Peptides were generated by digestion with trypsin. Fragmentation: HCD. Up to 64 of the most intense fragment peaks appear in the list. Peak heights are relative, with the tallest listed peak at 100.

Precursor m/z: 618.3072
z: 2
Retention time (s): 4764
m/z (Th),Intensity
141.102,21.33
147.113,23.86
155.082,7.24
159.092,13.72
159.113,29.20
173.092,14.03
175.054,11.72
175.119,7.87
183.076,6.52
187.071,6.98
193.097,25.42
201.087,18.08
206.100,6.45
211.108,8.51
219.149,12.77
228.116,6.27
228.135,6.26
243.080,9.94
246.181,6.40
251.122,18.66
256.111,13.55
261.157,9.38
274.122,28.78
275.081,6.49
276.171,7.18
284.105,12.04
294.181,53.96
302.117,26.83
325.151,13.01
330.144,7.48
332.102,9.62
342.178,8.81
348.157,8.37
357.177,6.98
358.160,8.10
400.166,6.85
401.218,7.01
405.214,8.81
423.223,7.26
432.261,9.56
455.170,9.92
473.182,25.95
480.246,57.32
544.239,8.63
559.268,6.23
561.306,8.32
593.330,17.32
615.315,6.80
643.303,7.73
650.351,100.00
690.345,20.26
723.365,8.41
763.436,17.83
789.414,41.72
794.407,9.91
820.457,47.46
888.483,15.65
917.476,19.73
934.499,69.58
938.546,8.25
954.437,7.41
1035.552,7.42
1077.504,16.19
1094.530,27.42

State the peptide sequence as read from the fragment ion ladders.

Precursor m/z 618.3072, charge 2+, neutral mass 1234.600 Da.

y-ion series, C-terminus onward, starting at 19.018 (water plus a proton):
y1 147.113: +128.095 = K
y2 294.181: +147.068 = F
y3 423.223: +129.042 = E
y4 480.246: +57.023 = G
y5 593.330: +113.084 = L/I
y6 650.351: +57.021 = G
y7 763.436: +113.085 = L/I
y8 820.457: +57.021 = G
y9 934.499: +114.042 = N
y10 1094.530: +160.031 = C(+57.02)
Subtracting the last y ion from MH+: 141.08 = V with the terminal +42.01

b ions read from the N-terminal end; the starting point is a proton (1.007):
b2 302.117: +301.110 = possibly D + W
b4 473.182: +171.065 = possibly G + N

Matched peptide: (+42.01)-VC(+57.02)NGIGIGEFK. Calculated mass: 1234.602 Da. Note that the steps do not separate L from I.

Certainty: almost certain, 99%
Peaks accounted for: 147.113 [y1], 187.071 [internal GE], 228.135 [internal GIG], 274.122 [a2], 275.081 [internal C(+57.02)N], 276.171 [y2-H2O], 284.105 [b2-H2O], 294.181 [y2], 302.117 [b2], 332.102 [internal C(+57.02)NG], 342.178 [internal NGIG], 357.177 [internal GIGE], 405.214 [y3-H2O], 423.223 [y3], 455.170 [b4-H2O], 473.182 [b4], 480.246 [y4], 593.330 [y5], 650.351 [y6], 763.436 [y7], 820.457 [y8], 917.476 [y9-NH3], 934.499 [y9], 1077.504 [y10-NH3], 1094.530 [y10]